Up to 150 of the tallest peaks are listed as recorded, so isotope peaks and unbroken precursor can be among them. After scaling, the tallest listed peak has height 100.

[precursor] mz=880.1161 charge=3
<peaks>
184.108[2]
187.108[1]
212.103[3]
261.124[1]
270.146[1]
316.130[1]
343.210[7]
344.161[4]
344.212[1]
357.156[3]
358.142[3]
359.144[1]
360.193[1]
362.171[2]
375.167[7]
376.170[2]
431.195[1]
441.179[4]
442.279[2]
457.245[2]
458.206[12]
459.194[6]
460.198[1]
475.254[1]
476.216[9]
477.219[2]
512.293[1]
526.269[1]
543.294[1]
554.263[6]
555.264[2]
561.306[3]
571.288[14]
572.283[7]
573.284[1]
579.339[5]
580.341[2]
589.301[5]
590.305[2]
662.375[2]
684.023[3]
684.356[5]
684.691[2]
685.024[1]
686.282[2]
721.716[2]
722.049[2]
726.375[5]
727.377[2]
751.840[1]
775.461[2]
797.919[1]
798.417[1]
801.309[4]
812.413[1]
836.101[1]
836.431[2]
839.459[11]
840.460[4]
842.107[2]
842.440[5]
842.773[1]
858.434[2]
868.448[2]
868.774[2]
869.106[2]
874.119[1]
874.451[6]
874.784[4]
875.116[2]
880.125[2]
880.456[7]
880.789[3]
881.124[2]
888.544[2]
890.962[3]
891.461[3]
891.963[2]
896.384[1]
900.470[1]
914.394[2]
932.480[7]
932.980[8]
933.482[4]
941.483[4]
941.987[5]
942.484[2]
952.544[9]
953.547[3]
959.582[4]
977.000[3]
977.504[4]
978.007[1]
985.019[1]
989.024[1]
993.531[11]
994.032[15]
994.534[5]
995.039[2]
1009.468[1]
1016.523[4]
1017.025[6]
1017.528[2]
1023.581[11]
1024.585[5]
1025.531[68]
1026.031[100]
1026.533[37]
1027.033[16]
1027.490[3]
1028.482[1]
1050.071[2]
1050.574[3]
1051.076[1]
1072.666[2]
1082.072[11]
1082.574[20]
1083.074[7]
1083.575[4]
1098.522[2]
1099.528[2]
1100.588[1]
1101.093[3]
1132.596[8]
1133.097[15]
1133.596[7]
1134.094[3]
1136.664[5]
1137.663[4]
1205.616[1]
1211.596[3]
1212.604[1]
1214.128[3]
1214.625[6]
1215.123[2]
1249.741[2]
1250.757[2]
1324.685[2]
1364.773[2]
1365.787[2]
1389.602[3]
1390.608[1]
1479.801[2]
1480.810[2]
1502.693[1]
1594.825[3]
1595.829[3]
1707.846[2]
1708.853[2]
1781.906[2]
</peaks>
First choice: NPYTLPATWDDDLLAILM(+15.99)HVRPA, confident
Molecular formula: C120H184N30O35S; Precursor mass error: +0.1 ppm; Intensity explained: 86%
Ion assignments: 187.108 -> y2+ +PA; 343.210 -> y3+ +R; 442.279 -> y4+ +V; 579.339 -> y5+ +H; 726.375 -> y6+ +M(+15.99); 839.459 -> y7+ +L; 952.544 -> y8+ +I; 1023.581 -> y9+ +A; 512.293 -> y9++; 1136.664 -> y10+ +L; 1249.741 -> y11+ +L; 1364.773 -> y12+ +D; 1479.801 -> y13+ +D; 1594.825 -> y14+ +D; 797.919 -> y14++; 890.962 -> y15++ +W; 941.483 -> y16++ +T; 977.000 -> y17++ +A; 1025.531 -> y18++ +P; 1082.072 -> y19++ +L; 1132.596 -> y20++ +T; 1214.128 -> y21++ +Y; 842.107 -> y22+++ +P; 212.103 -> b2+ +NP; 375.167 -> b3+ +Y; 476.216 -> b4+ +T; 589.301 -> b5+ +L; 858.434 -> b8+ +PAT; 1389.602 -> b12+; 1502.693 -> b13+ +L; 662.375 -> y6-CH4SO+; 775.461 -> y7-CH4SO+; 888.544 -> y8-CH4SO+; 959.582 -> y9-CH4SO+; 1072.666 -> y10-CH4SO+; 932.480 -> y16-H2O++; 993.531 -> y18-CH4SO++; 1016.523 -> y18-H2O++; 1017.025 -> y18-NH3++; 1050.071 -> y19-CH4SO++; 1205.616 -> y21-NH3++; 357.156 -> b3-H2O+; 358.142 -> b3-NH3+; 458.206 -> b4-H2O+; 459.194 -> b4-NH3+; 571.288 -> b5-H2O+; 1027.490 -> b9-NH3+; 184.108 -> a2+; 561.306 -> a5+; 874.119 -> precursor-H2O+++; 874.451 -> precursor-NH3+++; 880.125 -> precursor+++; 261.124 -> internal-PY; 270.146 -> internal-PAT; 344.161 -> internal-PYT-H2O; 362.171 -> internal-PYT; 475.254 -> internal-PYTL; 686.282 -> internal-PATWDD; 344.212 -> y3+ isotope; 359.144 -> b3-NH3+ isotope; 376.170 -> b3+ isotope; 460.198 -> b4-NH3+ isotope; 477.219 -> b4+ isotope; 580.341 -> y5+ isotope; 590.305 -> b5+ isotope; 727.377 -> y6+ isotope; 798.417 -> y14++ isotope; 840.460 -> y7+ isotope; 842.440 -> y22+++ isotope; 842.773 -> y22+++ 2nd isotope; 874.784 -> precursor-NH3+++ isotope; 875.116 -> precursor-NH3+++ 2nd isotope; 891.461 -> y15++ isotope; 891.963 -> y15++ 2nd isotope; 932.980 -> y16-H2O++ isotope; 933.482 -> y16-H2O++ 2nd isotope; 941.987 -> y16++ isotope; 942.484 -> y16++ 2nd isotope; 953.547 -> y8+ isotope; 977.504 -> y17++ isotope; 978.007 -> y17++ 2nd isotope; 994.032 -> y18-CH4SO++ isotope; 994.534 -> y18-CH4SO++ 2nd isotope; 995.039 -> y18-CH4SO++ 3rd isotope; 1017.528 -> y18-NH3++ isotope; 1024.585 -> y9+ isotope; 1026.031 -> y18++ isotope; 1026.533 -> y18++ 2nd isotope; 1027.033 -> y18++ 3rd isotope; 1050.574 -> y19-CH4SO++ isotope; 1051.076 -> y19-CH4SO++ 2nd isotope; 1082.574 -> y19++ isotope; 1083.074 -> y19++ 2nd isotope; 1083.575 -> y19++ 3rd isotope; 1133.097 -> y20++ isotope; 1133.596 -> y20++ 2nd isotope; 1134.094 -> y20++ 3rd isotope; 1137.663 -> y10+ isotope; 1214.625 -> y21++ isotope; 1215.123 -> y21++ 2nd isotope; 1365.787 -> y12+ isotope; 1390.608 -> b12+ isotope; 1480.810 -> y13+ isotope; 1595.829 -> y14+ isotope

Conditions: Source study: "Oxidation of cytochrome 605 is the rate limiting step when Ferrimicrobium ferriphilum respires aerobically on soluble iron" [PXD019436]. The sample comes from Ferrimicrobium acidiphilum DSM 19497. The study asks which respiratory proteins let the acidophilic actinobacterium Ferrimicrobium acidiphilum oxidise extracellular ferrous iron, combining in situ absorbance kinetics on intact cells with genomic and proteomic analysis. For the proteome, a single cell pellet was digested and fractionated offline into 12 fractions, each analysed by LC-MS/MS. The sample: strain: DSM 19497; material: cells. For digestion, trypsin was used. Instrument = Orbitrap Fusion; fragmentation = HCD.